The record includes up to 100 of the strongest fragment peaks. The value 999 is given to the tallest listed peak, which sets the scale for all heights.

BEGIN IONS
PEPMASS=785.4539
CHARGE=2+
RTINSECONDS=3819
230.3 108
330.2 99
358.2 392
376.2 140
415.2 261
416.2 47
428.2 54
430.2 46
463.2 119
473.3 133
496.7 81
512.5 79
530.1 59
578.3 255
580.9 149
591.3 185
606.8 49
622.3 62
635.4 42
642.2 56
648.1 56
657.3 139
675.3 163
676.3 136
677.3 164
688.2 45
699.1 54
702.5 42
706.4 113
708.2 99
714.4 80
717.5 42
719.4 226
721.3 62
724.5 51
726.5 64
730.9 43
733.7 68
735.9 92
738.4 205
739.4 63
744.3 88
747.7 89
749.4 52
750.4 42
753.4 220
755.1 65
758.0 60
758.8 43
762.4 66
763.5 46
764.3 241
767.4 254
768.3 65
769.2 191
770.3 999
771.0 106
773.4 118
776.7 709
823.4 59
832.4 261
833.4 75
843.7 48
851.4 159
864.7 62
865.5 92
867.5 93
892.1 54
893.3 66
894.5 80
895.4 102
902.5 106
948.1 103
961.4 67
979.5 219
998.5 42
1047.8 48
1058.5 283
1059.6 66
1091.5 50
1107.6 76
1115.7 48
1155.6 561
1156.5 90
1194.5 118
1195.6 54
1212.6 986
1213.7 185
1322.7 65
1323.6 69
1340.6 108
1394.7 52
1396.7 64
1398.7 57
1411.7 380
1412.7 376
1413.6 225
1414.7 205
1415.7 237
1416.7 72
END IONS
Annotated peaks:
376.2: y1 +K[TMT6plex]
463.2: y2 +S
719.4: y4 +QQ
832.4: y5 +L
1058.5: y7 +PE
1155.6: y8 +P
578.3: y8++
1212.6: y9 +G
606.8: y9++
415.2: b2 +[TMT6plex]-QG
738.4: b5 +PPE
851.4: b6 +L
979.5: b7 +Q
1107.6: b8 +Q
1194.5: b9 +S
721.3: b5-NH3
330.2: a1
358.2: b1 or y1-H2O
591.3: y3 or b4-H2O
776.7: parent-H2O++
416.2: b2 iso1
739.4: b5 iso1
1059.6: y7 iso1
1156.5: y8 iso1
1213.7: y9 iso1
Proposed peptides:
  [TMT6plex]-QGPPELQQSK[TMT6plex]	confident, 99%
Chemical formula: C63[13C]8H118N16[15N]2O21
Monoisotopic mass: 1568.8928 Da
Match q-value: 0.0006
Protein match: EMILIN-2 (Emilin2, Q8K482)
Observed mass: 1568.893 Da
Order not shown by the fragments: P4-E5

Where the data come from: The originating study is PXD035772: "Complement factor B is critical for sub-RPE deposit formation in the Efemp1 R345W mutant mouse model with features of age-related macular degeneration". organism=Mus musculus. For digestion, trypsin was used. Precursors were fragmented using CID; instrument: Orbitrap Fusion Lumos. Fragment m/z values are accurate only to about 0.5.